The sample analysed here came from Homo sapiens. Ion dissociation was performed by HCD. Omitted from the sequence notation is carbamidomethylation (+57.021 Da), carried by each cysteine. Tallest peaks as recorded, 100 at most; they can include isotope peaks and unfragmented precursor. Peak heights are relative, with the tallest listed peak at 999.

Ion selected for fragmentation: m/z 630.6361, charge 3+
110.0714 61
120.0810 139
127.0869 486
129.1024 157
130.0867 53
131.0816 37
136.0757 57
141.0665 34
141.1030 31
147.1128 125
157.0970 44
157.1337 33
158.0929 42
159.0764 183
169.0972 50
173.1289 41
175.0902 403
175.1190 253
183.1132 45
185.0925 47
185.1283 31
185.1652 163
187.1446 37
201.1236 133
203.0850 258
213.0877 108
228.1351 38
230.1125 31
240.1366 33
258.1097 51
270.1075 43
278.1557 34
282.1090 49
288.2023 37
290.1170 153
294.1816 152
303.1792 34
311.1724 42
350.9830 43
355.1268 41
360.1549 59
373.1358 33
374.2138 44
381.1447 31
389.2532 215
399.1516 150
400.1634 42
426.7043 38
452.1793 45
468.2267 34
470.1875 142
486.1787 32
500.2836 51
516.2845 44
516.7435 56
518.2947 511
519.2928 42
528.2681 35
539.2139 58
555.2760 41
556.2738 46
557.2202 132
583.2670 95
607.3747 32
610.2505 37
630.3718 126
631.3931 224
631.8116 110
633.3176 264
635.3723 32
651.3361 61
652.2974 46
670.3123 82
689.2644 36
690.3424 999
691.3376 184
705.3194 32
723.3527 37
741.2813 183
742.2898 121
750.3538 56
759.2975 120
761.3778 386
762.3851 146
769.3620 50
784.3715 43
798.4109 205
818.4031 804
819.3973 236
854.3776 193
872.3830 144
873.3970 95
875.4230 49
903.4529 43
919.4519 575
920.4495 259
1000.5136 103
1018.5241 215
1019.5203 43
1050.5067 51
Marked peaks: y1 +R = 175.1190, y2 +L = 288.2023, y3 +T = 389.2532, y4 +E = 518.2947, y5 +D = 633.3176, y6 +G = 690.3424, y7 +A = 761.3778, y8 +G = 818.4031, y9 +T = 919.4519, y10 +V = 1018.5241, b2 +AM = 203.0850, b3 +S = 290.1170, b8 = 759.2975, b9 +I = 872.3830, y1-17 = 158.0929, y4-18 = 500.2836, y10-18 = 1000.5136, b8-18 = 741.2813, b9-18 = 854.3776, a2 = 175.0902, int(TG-28) = 131.0816, int(TG-18) = 141.0665, int(SP-28) = 157.0970, int(AI-28) = 157.1337, int(TG) = 159.0764, int(VT-28) = 173.1289, int(VT-18) = 183.1132, int(SP) = 185.0925, int(AI) = 185.1283, int(VT) = 201.1236, int(PD) = 213.0877, int(TGA) = 230.1125, int(GEA) = 258.1097, int(PDG) = 270.1075, int(DGEA) = 373.1358, int(PDGE) = 399.1516, int(PDGEA) = 470.1875, b8-18 iso1 = 742.2898, y7 iso1 = 762.3851, y9 iso1 = 920.4495, y10 iso1 = 1019.5203
Leading candidate: AMSPDGEAIVTGAGDETLR
Probability correct: 99%
Next best: none
Modified residues: none
Molecular formula: C77H128N22O31S
Theoretical neutral mass: 1888.8837 Da
Explained intensity: 63%
Cleavages seen: 13 of 18
Protein's organism: Homo sapiens
Residues whose order the peaks leave open: A1-M2, P4-A8